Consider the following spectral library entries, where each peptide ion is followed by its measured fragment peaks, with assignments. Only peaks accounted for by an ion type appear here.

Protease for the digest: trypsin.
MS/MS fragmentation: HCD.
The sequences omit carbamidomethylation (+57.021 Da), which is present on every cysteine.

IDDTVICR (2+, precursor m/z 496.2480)
175.120	26	y1
201.124	38	a2
229.118	23	b2
318.124	15	y2-NH3
335.152	11	y2
344.148	10	b3
448.236	39	y3
547.300	27	y4
648.351	55	y5
763.377	72	y6
860.385	15	y7-H2O
878.405	100	y7
Estimated probability: 99%

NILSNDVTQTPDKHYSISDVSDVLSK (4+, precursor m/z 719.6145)
200.140	100	a2
216.135	4	y2-H2O
228.134	25	b2
234.145	15	y2
317.110	12	int. SND
341.180	7	int. PDK
341.223	5	b3
347.229	9	y3
430.193	8	int. LSND
446.299	5	y4
648.352	5	y6
747.424	5	y7
838.424	6	y15-NH3^2
883.437	5	y24^3
895.446	11	y16^2
945.977	9	y17^2
949.486	12	y9
1001.496	7	y18-NH3^2
1051.537	5	y19-H2O^2
1060.549	14	y19^2
1149.595	13	y11
1167.583	5	y21^2
1312.682	7	y12
Estimated probability: 99%

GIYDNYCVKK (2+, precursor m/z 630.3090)
136.076	100	immonium Y
143.118	93	a2
147.113	18	y1
171.115	12	b2
275.207	16	y2
811.416	16	y6
926.444	23	y7
1089.502	49	y8
Estimated probability: 99%

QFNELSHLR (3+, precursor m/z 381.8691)
120.081	100	immonium F
157.109	4	y1-H2O
175.118	34	y1
201.123	5	int. LS
213.134	21	y3^2
216.098	7	int. NE-CO
225.100	9	int. SH
244.094	7	int. NE
251.152	10	int. HL
256.651	18	y4^2
258.124	7	b2-H2O
259.107	6	b2-NH3
288.204	24	y2
313.193	8	y5^2
368.710	17	y6-H2O^2
372.167	13	b3-H2O
373.153	5	b3-NH3
375.867	16	precursor-H2O^3
425.266	24	y3
495.273	5	y4-NH3
501.208	25	b4-H2O
512.295	69	y4
625.378	20	y5
754.427	7	y6
Estimated probability: 99%